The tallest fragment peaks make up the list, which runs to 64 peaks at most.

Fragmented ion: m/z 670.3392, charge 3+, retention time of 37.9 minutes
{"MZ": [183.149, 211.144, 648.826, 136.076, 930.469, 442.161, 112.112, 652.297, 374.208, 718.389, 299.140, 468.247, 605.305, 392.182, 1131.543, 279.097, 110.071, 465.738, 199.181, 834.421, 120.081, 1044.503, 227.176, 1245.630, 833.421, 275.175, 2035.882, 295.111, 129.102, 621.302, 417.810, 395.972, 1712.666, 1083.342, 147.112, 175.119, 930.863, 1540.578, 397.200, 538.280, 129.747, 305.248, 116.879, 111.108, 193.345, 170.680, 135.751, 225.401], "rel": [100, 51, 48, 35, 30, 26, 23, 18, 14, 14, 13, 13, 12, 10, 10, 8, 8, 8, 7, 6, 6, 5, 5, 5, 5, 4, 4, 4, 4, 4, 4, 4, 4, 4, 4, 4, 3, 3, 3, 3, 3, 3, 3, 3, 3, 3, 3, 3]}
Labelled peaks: 110.07 -> imm. H; 129.10 -> y1-H2O; 136.08 -> imm. Y; 147.11 -> y1; 183.15 -> a2; 199.18 -> internal-LI-CO; 211.14 -> b2; 227.18 -> internal-LI; 279.10 -> internal-YD; 374.21 -> b3; 392.18 -> internal-YDL; 442.16 -> internal-YYD; 465.74 -> y8++; 468.25 -> y4; 605.31 -> y5; 621.30 -> internal-PDIHGT; 652.30 -> b5; 718.39 -> y6; 833.42 -> y7; 930.47 -> y8; 1044.50 -> y9; 1131.54 -> y10
Call: [Delta:H(2)C(2)]-ALYYDLISNPDIHGTYK
Estimated probability: 90%
Alternative assignments: none
Calculated mass: 2007.9942 Da
Error: +0.8 ppm
Bond coverage: 11 of 16
Protein: Pigment epithelium-derived factor (SERPINF1, Q95121)
Measured neutral mass: 2007.996 Da

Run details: Biological source: Homo sapiens. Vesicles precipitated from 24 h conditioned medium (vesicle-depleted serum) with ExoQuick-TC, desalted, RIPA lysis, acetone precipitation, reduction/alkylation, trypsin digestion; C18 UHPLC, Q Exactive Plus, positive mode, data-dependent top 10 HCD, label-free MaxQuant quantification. The digestion used trypsin.